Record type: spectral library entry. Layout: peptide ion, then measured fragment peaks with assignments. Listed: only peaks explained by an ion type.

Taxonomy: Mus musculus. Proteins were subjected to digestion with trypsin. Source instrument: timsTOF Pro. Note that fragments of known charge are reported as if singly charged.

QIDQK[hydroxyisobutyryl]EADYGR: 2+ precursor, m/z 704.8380
395.203, 0.045 = y3
468.209, 0.027 = b4-NH3
510.227, 0.051 = y4
517.745, 0.010 = y8-H2O^2
526.750, 0.020 = y8^2
581.267, 0.133 = y5
584.266, 0.018 = y9^2
682.341, 0.135 = b5-NH3
699.362, 0.029 = b5
710.309, 0.175 = y6
811.396, 0.042 = b6-NH3
828.408, 0.021 = b6
882.417, 0.015 = b7-NH3
924.443, 0.143 = y7
1014.480, 0.017 = b8
1052.505, 0.022 = y8
1167.527, 0.140 = y9
1177.519, 0.011 = b9
1408.668, 1.000 = prec
Confidence in the match: 90%